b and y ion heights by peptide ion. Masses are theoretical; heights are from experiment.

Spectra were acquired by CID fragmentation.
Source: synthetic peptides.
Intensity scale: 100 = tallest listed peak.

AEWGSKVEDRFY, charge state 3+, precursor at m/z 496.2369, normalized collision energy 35
(182.081,1) "y1"
(201.087,9) "b2"
(300.642,1) "y4(2+)"
(329.150,1) "y2"
(330.161,1) "b6(2+)"
(379.695,1) "b7(2+)"
(387.166,2) "b3"
(414.698,1) "y6(2+)"
(444.188,1) "b4"
(444.217,1) "b8(2+)"
(478.745,1) "y7(2+)"
(485.251,1) "y3"
(522.261,1) "y8(2+)"
(531.220,1) "b5"
(550.772,17) "y9(2+)"
(579.781,1) "b10(2+)"
(600.278,1) "y4"
(643.812,100) "y10(2+)"
(653.315,1) "b11(2+)"
(659.315,1) "b6"
(708.333,1) "y11(2+)"
(729.320,1) "y5"
(758.383,1) "b7"
(828.389,1) "y6"
(887.426,1) "b8"
(1100.537,1) "y9"

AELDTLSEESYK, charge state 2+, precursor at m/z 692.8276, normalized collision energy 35
(201.087,9) "b2"
(310.176,5) "y2"
(314.171,9) "b3"
(371.666,1) "y6(2+)"
(397.208,17) "y3"
(428.208,1) "y7(2+)"
(429.198,14) "b4"
(478.732,1) "y8(2+)"
(526.251,17) "y4"
(530.246,19) "b5"
(536.246,1) "y9(2+)"
(592.788,21) "y10(2+)"
(643.330,38) "b6"
(655.293,23) "y5"
(657.309,3) "y11(2+)"
(730.362,7) "b7"
(742.325,100) "y6"
(855.409,36) "y7"
(859.404,6) "b8"
(956.457,32) "y8"
(988.447,7) "b9"
(1071.484,35) "y9"
(1075.479,3) "b10"
(1184.568,34) "y10"
(1238.542,2) "b11"
(1313.611,1) "y11"

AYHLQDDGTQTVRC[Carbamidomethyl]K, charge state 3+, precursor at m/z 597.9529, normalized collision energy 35
(186.587,1) "b3(2+)"
(232.126,1) "y3(2+)"
(235.108,1) "b2"
(243.129,1) "b4(2+)"
(281.660,1) "y4(2+)"
(307.143,2) "y2"
(307.158,2) "b5(2+)"
(332.184,1) "y5(2+)"
(364.672,1) "b6(2+)"
(372.167,24) "b3"
(396.213,2) "y6(2+)"
(422.185,1) "b7(2+)"
(446.737,1) "y7(2+)"
(450.696,2) "b8(2+)"
(463.245,6) "y3"
(475.248,26) "y8(2+)"
(485.251,9) "b4"
(501.220,3) "b9(2+)"
(532.761,23) "y9(2+)"
(562.313,8) "y4"
(565.249,5) "b10(2+)"
(590.275,9) "y10(2+)"
(613.309,4) "b5"
(615.773,1) "b11(2+)"
(654.304,38) "y11(2+)"
(663.361,12) "y5"
(665.307,1) "b12(2+)"
(710.846,100) "y12(2+)"
(728.336,9) "b6"
(779.376,51) "y13(2+)"
(791.419,5) "y6"
(823.373,3) "b14(2+)"
(843.363,13) "b7"
(860.907,1) "y14(2+)"
(892.467,1) "y7"
(900.385,2) "b8"
(949.488,2) "y8"
(1001.432,2) "b9"
(1064.515,1) "y9"
(1129.491,1) "b10"
(1179.542,1) "y10"
(1230.539,1) "b11"
(1307.601,1) "y11"
(1329.607,1) "b12"